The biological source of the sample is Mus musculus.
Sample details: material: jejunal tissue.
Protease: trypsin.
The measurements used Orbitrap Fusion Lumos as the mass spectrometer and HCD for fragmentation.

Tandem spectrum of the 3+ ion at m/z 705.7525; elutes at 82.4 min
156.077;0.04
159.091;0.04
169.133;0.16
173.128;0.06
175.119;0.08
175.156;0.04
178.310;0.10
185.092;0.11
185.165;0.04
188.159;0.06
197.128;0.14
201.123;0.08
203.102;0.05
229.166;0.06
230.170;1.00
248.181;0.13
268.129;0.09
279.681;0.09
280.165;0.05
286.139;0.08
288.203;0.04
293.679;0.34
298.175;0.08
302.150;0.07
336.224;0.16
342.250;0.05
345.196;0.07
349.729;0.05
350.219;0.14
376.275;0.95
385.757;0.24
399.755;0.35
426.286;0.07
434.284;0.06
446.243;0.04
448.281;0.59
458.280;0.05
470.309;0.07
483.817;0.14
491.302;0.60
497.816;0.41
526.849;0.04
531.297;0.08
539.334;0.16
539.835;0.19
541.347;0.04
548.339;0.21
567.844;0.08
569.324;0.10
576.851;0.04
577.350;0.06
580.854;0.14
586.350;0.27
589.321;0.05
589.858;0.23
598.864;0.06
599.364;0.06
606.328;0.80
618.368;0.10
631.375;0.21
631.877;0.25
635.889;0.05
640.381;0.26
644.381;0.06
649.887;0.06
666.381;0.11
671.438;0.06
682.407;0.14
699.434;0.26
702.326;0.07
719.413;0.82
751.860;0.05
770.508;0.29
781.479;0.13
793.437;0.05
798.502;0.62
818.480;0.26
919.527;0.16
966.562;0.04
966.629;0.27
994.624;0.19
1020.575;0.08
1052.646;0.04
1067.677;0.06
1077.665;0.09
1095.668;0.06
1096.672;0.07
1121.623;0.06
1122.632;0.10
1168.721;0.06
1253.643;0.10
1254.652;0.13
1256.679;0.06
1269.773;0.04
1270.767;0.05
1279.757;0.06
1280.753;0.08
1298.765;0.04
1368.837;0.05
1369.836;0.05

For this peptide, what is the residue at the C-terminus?
Lysine (K).

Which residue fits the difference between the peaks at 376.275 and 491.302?
The peaks are 115.027 apart, matching aspartate (D) with residue mass 115.027.

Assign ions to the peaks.
376.275 → y1
491.302 → y2
606.328 → y3
719.413 → y4
818.480 → y5
919.527 → y6
1020.575 → y7
1121.623 → y8
586.350 → b3
293.679 → b3²⁺
699.434 → b4
350.219 → b4²⁺
798.502 → b5
399.755 → b5²⁺
448.281 → b6²⁺
994.624 → b7
497.816 → b7²⁺
1095.668 → b8
548.339 → b8²⁺
598.864 → b9²⁺
569.324 → b3-NH3
682.407 → b4-NH3
781.479 → b5-NH3
1077.665 → b8-H2O
539.334 → b8-H2O²⁺
589.858 → b9-H2O²⁺
1279.757 → b10-H2O
640.381 → b10-H2O²⁺
671.438 → a4
770.508 → a5
966.629 → a7
1067.677 → a8
169.133 → internal VP-CO
173.128 → internal VT-CO
185.092 → internal TT-H2O
197.128 → internal VP
201.123 → internal VT
203.102 → internal TT
280.165 → internal PVT-H2O
298.175 → internal PVT
230.170 → intact tag
539.835 → b8-H2O²⁺ 13C
599.364 → b9²⁺ 13C
1096.672 → b8 13C
1280.753 → b10-H2O 13C

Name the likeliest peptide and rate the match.
  (+229.16)-RAEIVPVTTTVLDDK(+229.16) (99%)